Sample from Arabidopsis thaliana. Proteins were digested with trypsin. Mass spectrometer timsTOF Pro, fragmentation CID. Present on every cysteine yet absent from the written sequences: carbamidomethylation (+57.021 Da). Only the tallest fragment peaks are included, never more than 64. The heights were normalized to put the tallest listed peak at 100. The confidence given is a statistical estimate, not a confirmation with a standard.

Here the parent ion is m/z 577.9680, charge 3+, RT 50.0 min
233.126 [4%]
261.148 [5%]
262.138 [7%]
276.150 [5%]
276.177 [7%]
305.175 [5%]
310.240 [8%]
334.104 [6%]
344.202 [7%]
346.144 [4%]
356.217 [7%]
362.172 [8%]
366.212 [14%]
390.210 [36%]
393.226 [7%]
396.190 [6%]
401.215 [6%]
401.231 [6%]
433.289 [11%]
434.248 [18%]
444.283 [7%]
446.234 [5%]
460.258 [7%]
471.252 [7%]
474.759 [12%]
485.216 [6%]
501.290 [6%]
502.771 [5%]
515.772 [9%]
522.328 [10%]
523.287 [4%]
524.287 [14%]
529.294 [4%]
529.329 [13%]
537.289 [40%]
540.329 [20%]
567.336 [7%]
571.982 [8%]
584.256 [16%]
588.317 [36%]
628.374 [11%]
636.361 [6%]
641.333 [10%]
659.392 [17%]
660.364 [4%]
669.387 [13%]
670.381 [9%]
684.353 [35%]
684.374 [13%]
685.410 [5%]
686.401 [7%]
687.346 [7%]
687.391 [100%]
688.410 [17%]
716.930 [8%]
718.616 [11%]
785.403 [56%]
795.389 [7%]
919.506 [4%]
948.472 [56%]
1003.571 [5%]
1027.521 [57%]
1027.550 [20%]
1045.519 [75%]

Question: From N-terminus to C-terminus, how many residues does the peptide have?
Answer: Length: 15 residues.

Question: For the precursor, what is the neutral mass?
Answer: The m/z less the proton mass (1.00728), all multiplied by 3, is 1730.882 Da.

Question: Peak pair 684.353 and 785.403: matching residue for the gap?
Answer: Gap 101.050: threonine (T), residue mass 101.048.

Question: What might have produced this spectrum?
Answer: SAKFPGVPYTFFSQR
Estimated confidence: very high, 99%

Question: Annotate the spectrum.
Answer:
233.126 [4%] unassigned
261.148 [5%] unassigned
262.138 [7%] unassigned
276.150 [5%] unassigned
276.177 [7%] internal KF
305.175 [5%] unassigned
310.240 [8%] unassigned
334.104 [6%] unassigned
344.202 [7%] b7++
346.144 [4%] unassigned
356.217 [7%] unassigned
362.172 [8%] unassigned
366.212 [14%] unassigned
390.210 [36%] y3
393.226 [7%] unassigned
396.190 [6%] unassigned
401.215 [6%] unassigned
401.231 [6%] unassigned
433.289 [11%] unassigned
434.248 [18%] b4
444.283 [7%] unassigned
446.234 [5%] unassigned
460.258 [7%] unassigned
471.252 [7%] unassigned
474.759 [12%] unassigned
485.216 [6%] unassigned
501.290 [6%] unassigned
502.771 [5%] unassigned
515.772 [9%] b10-H2O++
522.328 [10%] unassigned
523.287 [4%] unassigned
524.287 [14%] unassigned
529.294 [4%] unassigned
529.329 [13%] unassigned
537.289 [40%] y4
540.329 [20%] unassigned
567.336 [7%] unassigned
571.982 [8%] unassigned
584.256 [16%] unassigned
588.317 [36%] b6
628.374 [11%] unassigned
636.361 [6%] unassigned
641.333 [10%] y11-NH3++
659.392 [17%] a7
660.364 [4%] unassigned
669.387 [13%] b7-H2O
670.381 [9%] unassigned
684.353 [35%] y5
684.374 [13%] unassigned
685.410 [5%] unassigned
686.401 [7%] unassigned
687.346 [7%] unassigned
687.391 [100%] b7
688.410 [17%] unassigned
716.930 [8%] unassigned
718.616 [11%] unassigned
785.403 [56%] y6
795.389 [7%] unassigned
919.506 [4%] unassigned
948.472 [56%] y7
1003.571 [5%] unassigned
1027.521 [57%] y8-H2O
1027.550 [20%] unassigned
1045.519 [75%] y8

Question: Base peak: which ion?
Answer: That's b7 at m/z 687.391, in other words the first 7 residues (SAKFPGV), charge 1+.